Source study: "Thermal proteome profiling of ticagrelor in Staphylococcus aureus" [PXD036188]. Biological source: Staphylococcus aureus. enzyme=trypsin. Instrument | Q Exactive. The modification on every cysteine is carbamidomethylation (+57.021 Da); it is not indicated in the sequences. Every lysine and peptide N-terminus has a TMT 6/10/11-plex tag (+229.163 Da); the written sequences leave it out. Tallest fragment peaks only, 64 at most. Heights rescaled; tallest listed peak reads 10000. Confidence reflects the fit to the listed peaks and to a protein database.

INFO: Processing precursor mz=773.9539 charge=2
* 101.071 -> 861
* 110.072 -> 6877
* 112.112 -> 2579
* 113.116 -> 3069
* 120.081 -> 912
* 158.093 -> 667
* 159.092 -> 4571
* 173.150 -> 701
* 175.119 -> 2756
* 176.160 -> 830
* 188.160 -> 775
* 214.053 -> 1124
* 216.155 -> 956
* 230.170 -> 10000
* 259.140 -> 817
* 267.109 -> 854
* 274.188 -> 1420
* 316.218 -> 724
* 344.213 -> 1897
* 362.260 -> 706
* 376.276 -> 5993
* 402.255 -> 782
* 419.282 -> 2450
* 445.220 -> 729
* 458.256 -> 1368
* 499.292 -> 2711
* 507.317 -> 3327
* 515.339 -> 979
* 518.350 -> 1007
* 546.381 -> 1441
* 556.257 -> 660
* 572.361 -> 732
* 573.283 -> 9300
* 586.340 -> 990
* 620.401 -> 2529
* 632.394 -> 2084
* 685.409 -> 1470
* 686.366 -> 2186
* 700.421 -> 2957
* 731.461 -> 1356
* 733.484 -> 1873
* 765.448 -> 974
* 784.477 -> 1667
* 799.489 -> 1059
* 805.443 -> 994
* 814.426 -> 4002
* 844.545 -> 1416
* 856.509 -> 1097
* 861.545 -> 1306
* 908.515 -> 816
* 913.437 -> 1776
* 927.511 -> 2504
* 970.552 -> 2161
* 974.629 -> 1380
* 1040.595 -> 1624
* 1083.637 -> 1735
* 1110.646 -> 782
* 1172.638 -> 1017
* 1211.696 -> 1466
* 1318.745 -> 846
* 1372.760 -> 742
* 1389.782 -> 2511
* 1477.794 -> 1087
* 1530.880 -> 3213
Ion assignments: imm Q 101.071 | whole tag 230.170 | a1 316.218 | b1 344.213 | y1 376.276 | b2 458.256 | y2 507.317 | b3-NH3 556.257 | b3 573.283 | y3 620.401 | b4 686.366 | y4 733.484 | precursor-NH3^2+ 765.448 | b5 814.426 | y5 861.545 | b6 927.511 | y6 974.629 | b7 1040.595
Likeliest peptide: NNDIQLLMK
ID confidence: very strong, 99%
Next best: nothing close
PTMs: only the fixed ones
Formula: C62[13C]8H121N15[15N]2O19S
Calculated mass: 1545.8954 Da
Error: -1.4 ppm
Intensity explained: 42%
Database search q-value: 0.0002
Precursor neutral mass: 1545.893 Da
Residues whose order the peaks leave open: none